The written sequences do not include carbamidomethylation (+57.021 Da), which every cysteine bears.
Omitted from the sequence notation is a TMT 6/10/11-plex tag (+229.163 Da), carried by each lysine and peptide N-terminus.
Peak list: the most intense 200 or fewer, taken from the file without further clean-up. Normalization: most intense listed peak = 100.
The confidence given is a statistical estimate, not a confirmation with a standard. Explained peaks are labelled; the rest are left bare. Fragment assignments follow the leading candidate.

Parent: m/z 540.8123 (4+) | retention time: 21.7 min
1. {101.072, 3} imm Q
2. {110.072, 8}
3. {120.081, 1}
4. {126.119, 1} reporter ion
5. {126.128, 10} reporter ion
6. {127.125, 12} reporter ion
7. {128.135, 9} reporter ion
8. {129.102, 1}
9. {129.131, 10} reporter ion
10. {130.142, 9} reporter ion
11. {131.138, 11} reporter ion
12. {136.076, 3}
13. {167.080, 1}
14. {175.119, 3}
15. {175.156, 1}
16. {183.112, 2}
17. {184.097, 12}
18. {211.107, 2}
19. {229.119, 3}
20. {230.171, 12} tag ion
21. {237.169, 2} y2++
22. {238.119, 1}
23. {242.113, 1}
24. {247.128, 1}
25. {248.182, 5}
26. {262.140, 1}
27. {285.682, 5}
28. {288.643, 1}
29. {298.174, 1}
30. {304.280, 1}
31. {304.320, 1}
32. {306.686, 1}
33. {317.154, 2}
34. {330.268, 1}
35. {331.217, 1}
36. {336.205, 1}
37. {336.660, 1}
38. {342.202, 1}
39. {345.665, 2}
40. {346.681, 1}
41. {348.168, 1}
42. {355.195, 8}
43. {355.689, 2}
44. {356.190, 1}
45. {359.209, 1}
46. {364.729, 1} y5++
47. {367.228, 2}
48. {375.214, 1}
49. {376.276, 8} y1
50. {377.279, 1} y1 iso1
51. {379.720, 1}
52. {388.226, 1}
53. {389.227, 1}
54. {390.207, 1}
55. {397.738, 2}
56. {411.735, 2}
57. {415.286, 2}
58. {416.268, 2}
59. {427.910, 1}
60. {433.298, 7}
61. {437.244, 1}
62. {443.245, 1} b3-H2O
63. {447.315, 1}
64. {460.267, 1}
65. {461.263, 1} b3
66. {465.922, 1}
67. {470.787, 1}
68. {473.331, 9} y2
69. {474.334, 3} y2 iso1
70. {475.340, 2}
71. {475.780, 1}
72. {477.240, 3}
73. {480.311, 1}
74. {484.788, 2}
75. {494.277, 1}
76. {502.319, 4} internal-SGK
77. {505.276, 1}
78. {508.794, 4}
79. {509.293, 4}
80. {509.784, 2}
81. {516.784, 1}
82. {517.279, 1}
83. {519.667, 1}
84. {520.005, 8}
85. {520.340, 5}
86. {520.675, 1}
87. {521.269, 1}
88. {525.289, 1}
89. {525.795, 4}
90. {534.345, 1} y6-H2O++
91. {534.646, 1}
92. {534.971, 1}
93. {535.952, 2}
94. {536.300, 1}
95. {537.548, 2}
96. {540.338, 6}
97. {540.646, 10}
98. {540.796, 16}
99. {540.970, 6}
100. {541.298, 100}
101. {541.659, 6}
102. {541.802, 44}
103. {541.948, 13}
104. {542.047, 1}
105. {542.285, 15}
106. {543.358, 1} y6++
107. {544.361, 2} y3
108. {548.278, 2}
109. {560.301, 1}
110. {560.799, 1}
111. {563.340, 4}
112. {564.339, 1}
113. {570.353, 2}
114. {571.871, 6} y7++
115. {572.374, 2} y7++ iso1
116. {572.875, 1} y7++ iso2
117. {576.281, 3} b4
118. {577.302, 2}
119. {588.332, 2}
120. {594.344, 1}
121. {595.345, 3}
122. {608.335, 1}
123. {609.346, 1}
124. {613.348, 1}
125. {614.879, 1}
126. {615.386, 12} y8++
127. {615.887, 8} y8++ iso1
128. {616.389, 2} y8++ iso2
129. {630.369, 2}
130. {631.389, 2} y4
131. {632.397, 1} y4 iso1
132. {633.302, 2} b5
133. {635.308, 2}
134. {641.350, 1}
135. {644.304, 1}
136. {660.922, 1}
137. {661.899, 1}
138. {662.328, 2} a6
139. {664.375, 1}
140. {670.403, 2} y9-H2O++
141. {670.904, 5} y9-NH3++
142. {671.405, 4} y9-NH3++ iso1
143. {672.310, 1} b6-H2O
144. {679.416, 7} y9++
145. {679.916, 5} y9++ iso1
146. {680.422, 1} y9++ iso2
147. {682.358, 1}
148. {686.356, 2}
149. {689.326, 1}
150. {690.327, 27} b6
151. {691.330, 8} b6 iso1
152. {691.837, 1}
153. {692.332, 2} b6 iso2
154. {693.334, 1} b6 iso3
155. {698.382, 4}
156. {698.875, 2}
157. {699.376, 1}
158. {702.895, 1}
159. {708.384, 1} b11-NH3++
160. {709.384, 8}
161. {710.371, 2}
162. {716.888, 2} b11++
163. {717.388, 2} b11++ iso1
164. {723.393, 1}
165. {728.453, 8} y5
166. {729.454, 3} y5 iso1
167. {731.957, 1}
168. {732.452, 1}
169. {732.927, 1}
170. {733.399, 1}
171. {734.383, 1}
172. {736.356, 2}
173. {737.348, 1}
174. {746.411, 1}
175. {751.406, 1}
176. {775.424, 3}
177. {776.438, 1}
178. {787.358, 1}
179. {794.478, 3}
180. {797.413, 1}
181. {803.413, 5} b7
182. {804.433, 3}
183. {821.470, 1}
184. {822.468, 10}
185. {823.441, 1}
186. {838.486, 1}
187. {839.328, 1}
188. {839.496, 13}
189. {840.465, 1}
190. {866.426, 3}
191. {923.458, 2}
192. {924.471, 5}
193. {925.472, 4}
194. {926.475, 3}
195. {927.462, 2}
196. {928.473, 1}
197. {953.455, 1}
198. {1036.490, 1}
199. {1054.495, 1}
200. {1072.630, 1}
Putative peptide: GSSDGGLQSGKPSAPK - 99%
PTMs: only the fixed ones; Chemical formula: C84[13C]12H161N22[15N]3O30; Precursor mass error: +2.1 ppm; Matched intensity: 32%; Bonds covered: 13 of 15; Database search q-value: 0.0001; Species: Rattus norvegicus; Residues whose order the peaks leave open: G1-S3

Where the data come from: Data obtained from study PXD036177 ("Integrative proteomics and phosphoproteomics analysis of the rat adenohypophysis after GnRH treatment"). The sample is from Rattus norvegicus. Adenohypophysis lysed in 8 M urea, reduced, alkylated, trypsin digested, TMT labelled, high-pH reverse-phase fractionated, IMAC phosphopeptide enrichment; EASY-nLC 1200 nanoLC coupled to Q Exactive HF-X, DDA, MaxQuant. Recorded for this sample: material: adenohypophysis; multiplexed conditions: negative control and GnRH (gonadorelin) treated. Proteolysis: trypsin. Note that fragmentation was by HCD.